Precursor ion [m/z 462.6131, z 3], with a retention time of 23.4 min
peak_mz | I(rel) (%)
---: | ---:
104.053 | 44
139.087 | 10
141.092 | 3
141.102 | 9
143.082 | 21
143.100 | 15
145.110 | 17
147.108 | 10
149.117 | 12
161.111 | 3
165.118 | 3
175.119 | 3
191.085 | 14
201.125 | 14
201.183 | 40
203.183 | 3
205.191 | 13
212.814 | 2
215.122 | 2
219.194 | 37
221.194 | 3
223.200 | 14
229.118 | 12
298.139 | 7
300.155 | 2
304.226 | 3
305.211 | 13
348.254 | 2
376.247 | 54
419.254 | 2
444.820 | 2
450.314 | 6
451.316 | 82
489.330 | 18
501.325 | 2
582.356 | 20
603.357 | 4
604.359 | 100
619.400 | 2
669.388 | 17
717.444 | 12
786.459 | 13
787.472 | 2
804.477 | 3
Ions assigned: y1 +K[+304.2054] = 451.32; y2 +M = 582.36; y3 +S = 669.39; b1 +[+304.2054]-A = 376.25; b2 +L = 489.33; b3 +D = 604.36; b4 +L = 717.44; b5 +S = 804.48; b5-H2O = 786.46; a1 = 348.25; int LS = 201.13; int LD = 229.12; M immonium = 104.05; cleaved tag = 305.21
Call: [+304.2054]-ALDLSMK[+304.2054] (99%)
Mods: an iTRAQ 8-plex tag on the N-terminus and an iTRAQ 8-plex tag on K7
Elemental formula: C47[13C]14H108N14[15N]2O17S
Precursor error: -2.5 ppm
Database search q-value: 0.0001
From protein: Cytochrome b-c1 complex subunit 7 (A0A3Q1GMC5)
Location: 65-71
Protein's organism: Acanthochromis polyacanthus
Precursor neutral mass: 1384.817 Da
Order not shown by the fragments: none

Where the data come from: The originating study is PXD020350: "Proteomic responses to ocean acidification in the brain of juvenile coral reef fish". Origin (species): Acanthochromis polyacanthus. Proteolysis was carried out with trypsin. Which instrument? Q Exactive HF.